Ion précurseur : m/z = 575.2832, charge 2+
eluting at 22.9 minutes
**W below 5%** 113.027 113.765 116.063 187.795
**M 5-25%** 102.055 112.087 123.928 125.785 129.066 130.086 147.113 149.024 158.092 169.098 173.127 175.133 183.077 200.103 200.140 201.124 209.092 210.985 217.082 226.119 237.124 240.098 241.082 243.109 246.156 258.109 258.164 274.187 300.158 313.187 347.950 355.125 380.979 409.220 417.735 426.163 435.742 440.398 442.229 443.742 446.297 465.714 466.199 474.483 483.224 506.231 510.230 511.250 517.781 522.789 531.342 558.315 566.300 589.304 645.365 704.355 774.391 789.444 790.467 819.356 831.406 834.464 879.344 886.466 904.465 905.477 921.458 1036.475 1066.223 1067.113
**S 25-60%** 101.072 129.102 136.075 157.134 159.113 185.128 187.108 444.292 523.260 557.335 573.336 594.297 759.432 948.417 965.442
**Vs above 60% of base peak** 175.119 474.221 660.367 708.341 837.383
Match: LAQENANYAR [fairly high, 90%]
Formula: C48H76N16O17 | Theoretical neutral mass: 1148.5574 Da | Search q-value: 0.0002 | Precursor neutral mass: 1148.552 Da | Order taken from the database: none
Ion assignments: 101.072 is imm. Q; 102.055 is imm. E; 112.087 is imm. R-NH3; 136.075 is imm. Y; 157.134 is a2; 158.092 is y1-NH3; 175.119 is y1; 185.128 is b2; 200.103 is AQ internal; 240.098 is QE-H2O internal; 246.156 is y2; 258.109 is QE internal; 313.187 is b3; 409.220 is y3; 442.229 is b4; 474.221 is y8-H2O 2+; 483.224 is y8 2+; 506.231 is y4-NH3; 510.230 is y9-NH3 2+; 523.260 is y4; 594.297 is y5; 708.341 is y6; 837.383 is y7; 948.417 is y8-NH3; 965.442 is y8; 1036.475 is y9

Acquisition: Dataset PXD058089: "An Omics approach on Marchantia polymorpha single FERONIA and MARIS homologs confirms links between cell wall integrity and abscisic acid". The sample comes from Marchantia polymorpha. Conditions of this sample: run type: fraction series; material: thallus with rhizoids; pooled conditions: Tak-1, Tak-2, Mpfer-1, Mpmri-1; extract: strong cation exchange fractionation; fraction: SCX fraction 5. The proteins were cleaved with trypsin. The instrument in this experiment was Q Exactive Plus; ions were fragmented by HCD.